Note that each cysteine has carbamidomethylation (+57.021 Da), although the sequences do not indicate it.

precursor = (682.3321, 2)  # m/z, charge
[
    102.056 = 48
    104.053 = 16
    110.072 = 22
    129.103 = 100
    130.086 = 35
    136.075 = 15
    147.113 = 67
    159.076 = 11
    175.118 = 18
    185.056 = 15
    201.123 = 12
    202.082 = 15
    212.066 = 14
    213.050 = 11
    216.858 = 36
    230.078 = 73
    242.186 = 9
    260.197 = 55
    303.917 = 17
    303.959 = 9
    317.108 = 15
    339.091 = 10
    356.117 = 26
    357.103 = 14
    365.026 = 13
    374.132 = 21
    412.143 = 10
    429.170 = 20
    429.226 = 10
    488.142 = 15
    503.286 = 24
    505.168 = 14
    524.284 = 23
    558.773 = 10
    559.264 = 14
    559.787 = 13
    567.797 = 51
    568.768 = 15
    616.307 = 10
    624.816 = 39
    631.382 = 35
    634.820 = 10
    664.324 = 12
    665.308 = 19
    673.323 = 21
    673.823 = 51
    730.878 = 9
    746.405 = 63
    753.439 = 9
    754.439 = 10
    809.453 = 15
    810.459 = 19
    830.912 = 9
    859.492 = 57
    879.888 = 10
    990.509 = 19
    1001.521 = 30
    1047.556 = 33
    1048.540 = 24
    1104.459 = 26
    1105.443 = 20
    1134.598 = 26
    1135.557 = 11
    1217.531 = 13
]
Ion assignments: 102.056 is immonium E, 104.053 is immonium M, 129.103 is y1-H2O, 130.086 is y1-NH3, 147.113 is y1, 202.082 is a2, 212.066 is b2-H2O, 213.050 is b2-NH3, 230.078 is b2, 242.186 is y2-H2O, 260.197 is y2, 317.108 is b3, 356.117 is b4-H2O, 357.103 is b4-NH3, 374.132 is b4, 488.142 is b5-NH3, 503.286 is y4, 505.168 is b5, 524.284 is y9++, 567.797 is y10++, 616.307 is y11-NH3++, 624.816 is y11++, 631.382 is y5, 673.323 is parent-H2O++, 673.823 is parent-NH3++, 746.405 is y6, 859.492 is y7, 1047.556 is y9, 1104.459 is b10, 1134.598 is y10, 1217.531 is b11
Proposed peptide: DNSGMIDKNELK - 99%
Chemical formula: C55H94N16O22S | Monoisotopic mass: 1362.6449 Da | Precursor error: +3.5 ppm | Bonds covered: 10 of 11 | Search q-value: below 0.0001 | Taxon: Mus musculus | Observed mass: 1362.650 Da

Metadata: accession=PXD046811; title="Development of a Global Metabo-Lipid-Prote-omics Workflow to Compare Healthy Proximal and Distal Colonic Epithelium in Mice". The sample originates from Mus musculus. Sample details: genotype: wild type; health: healthy. Proteins were subjected to digestion with trypsin. Instrument: Q Exactive HF-X (fragmentation by HCD).